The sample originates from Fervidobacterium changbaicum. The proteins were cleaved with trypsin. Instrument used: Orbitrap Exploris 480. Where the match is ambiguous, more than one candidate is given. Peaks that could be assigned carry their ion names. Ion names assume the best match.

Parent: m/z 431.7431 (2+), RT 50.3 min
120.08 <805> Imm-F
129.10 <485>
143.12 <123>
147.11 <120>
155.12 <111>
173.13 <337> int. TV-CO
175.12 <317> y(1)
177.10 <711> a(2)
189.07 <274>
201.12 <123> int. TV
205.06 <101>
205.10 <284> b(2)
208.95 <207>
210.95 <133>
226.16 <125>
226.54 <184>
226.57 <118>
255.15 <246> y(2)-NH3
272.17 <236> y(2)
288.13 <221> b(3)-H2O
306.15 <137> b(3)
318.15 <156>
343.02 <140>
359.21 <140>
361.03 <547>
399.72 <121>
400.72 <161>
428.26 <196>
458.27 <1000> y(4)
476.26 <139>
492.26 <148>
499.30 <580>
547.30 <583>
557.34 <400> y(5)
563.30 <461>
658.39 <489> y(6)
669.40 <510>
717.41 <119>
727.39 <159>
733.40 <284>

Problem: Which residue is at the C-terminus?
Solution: The residue is arginine (R).

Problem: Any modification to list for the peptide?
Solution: No modifications to list.

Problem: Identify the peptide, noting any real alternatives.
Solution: GFTVSVPR, 0.99

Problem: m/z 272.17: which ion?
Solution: mz=272.17; ion=y(2); description=the last 2 residues (PR), charge 1+